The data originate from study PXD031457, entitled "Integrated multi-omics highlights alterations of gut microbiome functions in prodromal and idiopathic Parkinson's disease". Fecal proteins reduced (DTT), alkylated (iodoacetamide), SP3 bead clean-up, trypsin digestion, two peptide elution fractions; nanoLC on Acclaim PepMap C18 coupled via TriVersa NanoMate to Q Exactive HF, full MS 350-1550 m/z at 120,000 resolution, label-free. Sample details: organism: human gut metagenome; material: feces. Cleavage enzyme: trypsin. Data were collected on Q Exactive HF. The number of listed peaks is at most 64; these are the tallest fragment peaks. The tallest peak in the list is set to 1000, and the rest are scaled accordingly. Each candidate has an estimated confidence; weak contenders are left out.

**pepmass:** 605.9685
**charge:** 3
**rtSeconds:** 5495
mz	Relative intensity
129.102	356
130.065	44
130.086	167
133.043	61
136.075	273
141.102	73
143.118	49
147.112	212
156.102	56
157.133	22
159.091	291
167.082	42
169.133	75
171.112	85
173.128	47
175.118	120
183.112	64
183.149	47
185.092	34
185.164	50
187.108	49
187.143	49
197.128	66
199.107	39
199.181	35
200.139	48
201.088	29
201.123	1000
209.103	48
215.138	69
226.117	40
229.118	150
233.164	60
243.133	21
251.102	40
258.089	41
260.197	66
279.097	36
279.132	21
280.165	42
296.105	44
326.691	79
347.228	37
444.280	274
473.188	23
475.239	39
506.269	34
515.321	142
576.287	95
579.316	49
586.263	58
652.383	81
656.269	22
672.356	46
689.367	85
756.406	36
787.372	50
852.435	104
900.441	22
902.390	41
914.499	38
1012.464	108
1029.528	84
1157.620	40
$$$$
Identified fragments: 147.112 -> y1+ +K; 260.197 -> y2+ +L; 347.228 -> y3+ +S; 444.280 -> y4+ +P; 515.321 -> y5+ +A; 652.383 -> y6+ +H; 326.691 -> y6++; 914.499 -> y8+ +YV; 1029.528 -> y9+ +D; 1157.620 -> y10+ +K; 579.316 -> y10++; 672.356 -> y11++ +W; 229.118 -> b2+ +DI; 473.188 -> b4+ +ED; 787.372 -> b6+ +WK; 902.390 -> b7+ +D; 129.102 -> y1-H2O+; 130.086 -> y1-NH3+; 506.269 -> y9-H2O++; 201.123 -> a2+; 167.082 -> int. PS-H2O; 185.092 -> int. PS; 209.103 -> int. HA; 215.138 -> int. IE-CO; 243.133 -> int. IE; 251.102 -> int. DY-CO; 279.097 -> int. DY; 136.075 -> Y immonium; 159.091 -> W immonium
Top candidate: DIEDWKDYVHAPSLK - 0.99
Elemental formula: C83H122N20O26; Calculated mass: 1814.8839 Da; Share of listed intensity explained: 67%; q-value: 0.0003